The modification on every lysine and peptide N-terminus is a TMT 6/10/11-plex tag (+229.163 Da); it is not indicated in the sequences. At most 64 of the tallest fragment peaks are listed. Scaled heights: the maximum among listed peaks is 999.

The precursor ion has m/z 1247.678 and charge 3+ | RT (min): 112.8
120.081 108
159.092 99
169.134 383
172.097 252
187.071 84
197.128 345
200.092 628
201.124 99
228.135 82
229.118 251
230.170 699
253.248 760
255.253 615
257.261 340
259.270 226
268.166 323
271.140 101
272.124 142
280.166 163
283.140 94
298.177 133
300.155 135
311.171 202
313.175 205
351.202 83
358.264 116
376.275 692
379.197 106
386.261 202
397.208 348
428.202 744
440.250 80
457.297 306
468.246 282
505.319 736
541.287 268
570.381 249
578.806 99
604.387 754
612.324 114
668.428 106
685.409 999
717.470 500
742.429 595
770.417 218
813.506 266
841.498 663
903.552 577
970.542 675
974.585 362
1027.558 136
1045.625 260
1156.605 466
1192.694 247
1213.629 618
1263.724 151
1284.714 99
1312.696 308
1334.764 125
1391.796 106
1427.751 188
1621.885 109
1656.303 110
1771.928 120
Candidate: GVALDGVEGEGVNLTEPVAEAIGAAFAAWLVEK
Assignment confidence: secure, 99%
Mods: only the fixed ones; Theoretical neutral mass: 3740.0078 Da; Matched intensity: 69%; Cleavages seen: 22 of 32; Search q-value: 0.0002; Source protein: phosphoglucomutase (alpha-D-glucose-1,6-bisphosphate-dependent) (KIW84_064953, A0A9D5A9R0); Protein positions: 104-136; Stretches of unproven order: G1-V2, N13-I22
What each peak is: 376.275 = y(1) | 505.319 = y(2) | 604.387 = y(3) | 717.470 = y(4) | 903.552 = y(5) | 974.585 = y(6) | 1045.625 = y(7) | 1192.694 = y(8) | 1263.724 = y(9) | 1334.764 = y(10) | 1391.796 = y(11) | 386.261 = b(2) | 457.297 = b(3) | 570.381 = b(4) | 685.409 = b(5) | 742.429 = b(6) | 841.498 = b(7) | 970.542 = b(8) | 1027.558 = b(9) | 1156.605 = b(10) | 1213.629 = b(11) | 1312.696 = b(12) | 358.264 = a(2) | 813.506 = a(7) | 169.134 = int(PV-CO) | 187.071 = int(EG) | 197.128 = int(PV) | 201.124 = int(LD-CO) | 228.135 = int(NL) | 229.118 = int(LD) | 268.166 = int(PVA) | 271.140 = int(GVN) | 272.124 = int(DGV) | 300.155 = int(ALD) | 397.208 = int(EPVA) | 468.246 = int(PVAEA) | 120.081 = imm F | 159.092 = imm W | 230.170 = tag ion

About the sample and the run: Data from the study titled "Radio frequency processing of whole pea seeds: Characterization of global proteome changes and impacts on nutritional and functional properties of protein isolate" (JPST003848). The sample comes from Lathyrus oleraceus subsp. oleraceus. Conditions of this sample: material: seed protein isolate. Proteins were subjected to digestion with trypsin. MS instrument: Q Exactive.